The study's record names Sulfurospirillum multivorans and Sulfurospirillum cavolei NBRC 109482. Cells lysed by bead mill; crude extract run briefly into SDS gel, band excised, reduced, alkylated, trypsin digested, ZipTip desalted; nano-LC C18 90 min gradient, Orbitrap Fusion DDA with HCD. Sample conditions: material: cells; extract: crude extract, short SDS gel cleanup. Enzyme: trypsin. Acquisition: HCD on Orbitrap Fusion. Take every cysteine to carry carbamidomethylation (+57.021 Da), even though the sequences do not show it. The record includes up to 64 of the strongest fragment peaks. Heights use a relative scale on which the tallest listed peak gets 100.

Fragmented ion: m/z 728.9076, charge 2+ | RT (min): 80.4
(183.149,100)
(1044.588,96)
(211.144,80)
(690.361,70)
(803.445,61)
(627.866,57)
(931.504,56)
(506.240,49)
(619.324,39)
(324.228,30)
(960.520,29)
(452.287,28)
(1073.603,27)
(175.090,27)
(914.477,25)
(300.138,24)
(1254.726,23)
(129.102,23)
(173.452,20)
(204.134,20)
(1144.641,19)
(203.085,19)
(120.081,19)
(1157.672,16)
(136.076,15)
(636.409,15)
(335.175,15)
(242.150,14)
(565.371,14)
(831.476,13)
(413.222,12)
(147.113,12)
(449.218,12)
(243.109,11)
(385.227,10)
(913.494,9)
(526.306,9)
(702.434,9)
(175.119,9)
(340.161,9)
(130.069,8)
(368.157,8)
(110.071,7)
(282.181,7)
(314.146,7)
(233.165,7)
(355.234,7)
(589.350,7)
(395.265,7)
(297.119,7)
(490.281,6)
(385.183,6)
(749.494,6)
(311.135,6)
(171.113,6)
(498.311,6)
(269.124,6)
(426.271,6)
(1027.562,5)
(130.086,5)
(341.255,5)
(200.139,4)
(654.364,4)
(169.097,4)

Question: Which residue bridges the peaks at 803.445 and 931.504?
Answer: The observed gap, 128.059, agrees with the residue mass of glutamine (Q), 128.059.

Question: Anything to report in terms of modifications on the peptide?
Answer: No, none to report.

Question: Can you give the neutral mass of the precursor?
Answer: 1455.801 Da, where the mass equals 2 times (m/z − 1.00728).

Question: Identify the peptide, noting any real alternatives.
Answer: MAPILQLALGNMGK [near certain]

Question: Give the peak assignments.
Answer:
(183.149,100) PI-28 internal
(1044.588,96) y10
(211.144,80) PI internal
(690.361,70) y7
(803.445,61) y8
(627.866,57) y12^2
(931.504,56) y9
(506.240,49) y5
(619.324,39) y6
(324.228,30) PIL internal
(960.520,29) ?
(452.287,28) PILQ internal
(1073.603,27) ?
(175.090,27) a2
(914.477,25) y9-17
(300.138,24) b3
(1254.726,23) y12
(129.102,23) y1-18
(173.452,20) ?
(204.134,20) y2
(1144.641,19) ?
(203.085,19) b2
(120.081,19) ?
(1157.672,16) y11
(136.076,15) ?
(636.409,15) PILQLA internal
(335.175,15) y3
(242.150,14) LQ internal
(565.371,14) PILQL internal
(831.476,13) ?
(413.222,12) b4
(147.113,12) y1
(449.218,12) y4
(243.109,11) ?
(385.227,10) a4
(913.494,9) ?
(526.306,9) b5
(702.434,9) ?
(175.119,9) ?
(340.161,9) ?
(130.069,8) ?
(368.157,8) ?
(110.071,7) ?
(282.181,7) API internal
(314.146,7) ?
(233.165,7) ?
(355.234,7) ILQ internal
(589.350,7) ?
(395.265,7) APIL internal
(297.119,7) ?
(490.281,6) ?
(385.183,6) ?
(749.494,6) ?
(311.135,6) ?
(171.113,6) LG internal
(498.311,6) a5
(269.124,6) ?
(426.271,6) LQLA internal
(1027.562,5) y10-17
(130.086,5) y1-17
(341.255,5) ?
(200.139,4) ?
(654.364,4) b6
(169.097,4) AP internal
Likely co-fragmented peptide: AGNAALEEIVMALR, 2+, precursor 729.39. Ions: y1 175.12, b3 243.11, b4 314.15, b5 385.18, y4 490.28, y5 589.35, y6 702.43, y7 831.48, y8 960.52, y9 1073.60, y10 1144.64